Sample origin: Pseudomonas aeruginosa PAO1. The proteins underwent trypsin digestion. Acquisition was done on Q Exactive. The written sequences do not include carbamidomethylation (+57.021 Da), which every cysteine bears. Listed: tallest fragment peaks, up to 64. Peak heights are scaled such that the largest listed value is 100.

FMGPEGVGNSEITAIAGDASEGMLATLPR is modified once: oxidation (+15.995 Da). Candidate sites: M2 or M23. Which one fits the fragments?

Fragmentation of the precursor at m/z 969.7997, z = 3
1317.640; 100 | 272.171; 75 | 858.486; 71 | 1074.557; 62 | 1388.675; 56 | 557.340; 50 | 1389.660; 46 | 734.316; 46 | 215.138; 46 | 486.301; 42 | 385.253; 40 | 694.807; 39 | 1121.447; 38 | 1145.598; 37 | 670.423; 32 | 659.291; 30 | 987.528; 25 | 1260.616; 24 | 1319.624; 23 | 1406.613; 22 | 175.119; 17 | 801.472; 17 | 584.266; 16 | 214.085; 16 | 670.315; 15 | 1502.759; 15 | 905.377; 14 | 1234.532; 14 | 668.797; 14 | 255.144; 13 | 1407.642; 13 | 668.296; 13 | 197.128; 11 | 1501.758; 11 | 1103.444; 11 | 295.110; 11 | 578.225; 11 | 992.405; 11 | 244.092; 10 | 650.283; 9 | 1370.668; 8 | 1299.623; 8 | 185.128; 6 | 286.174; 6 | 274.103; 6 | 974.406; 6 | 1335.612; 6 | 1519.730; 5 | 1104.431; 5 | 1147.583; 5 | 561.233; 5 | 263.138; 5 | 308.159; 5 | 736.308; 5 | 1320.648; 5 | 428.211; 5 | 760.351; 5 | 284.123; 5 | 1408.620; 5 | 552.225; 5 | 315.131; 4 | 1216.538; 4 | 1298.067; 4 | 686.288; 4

With the modification at M2, the peptide reads FM[Oxidation]GPEGVGNSEITAIAGDASEGMLATLPR. Evidence: y8 at 858.486, y10 at 1074.557 and y13 at 1317.640. Fits M2. Does not fit M23.

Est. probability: 0.99
Fragment assignments:
* 175.12 = y1
* 185.13 = int AI
* 197.13 = int IT-H2O
* 215.14 = int IT
* 244.09 = int AGD
* 255.14 = y2-NH3
* 272.17 = y2
* 274.10 = int DAS
* 284.12 = int GPE
* 286.17 = int ITA
* 295.11 = b2
* 315.13 = int AGDA
* 385.25 = y3
* 486.30 = y4
* 557.34 = y5
* 578.23 = b5
* 670.32 = b7-CH4SO
* 670.42 = y6
* 734.32 = b7
* 801.47 = y7
* 858.49 = y8
* 905.38 = b9
* 974.41 = b10-H2O
* 987.53 = y9
* 992.41 = b10
* 1074.56 = y10
* 1103.44 = b11-H2O
* 1104.43 = b11-NH3
* 1121.45 = b11
* 1145.60 = y11
* 1216.54 = b12-H2O
* 1234.53 = b12
* 1260.62 = y12
* 1299.62 = y13-H2O
* 1317.64 = y13
* 1370.67 = y14-H2O
* 1388.68 = y14
* 1406.61 = b14
* 1501.76 = y15
* 1502.76 = y15 iso1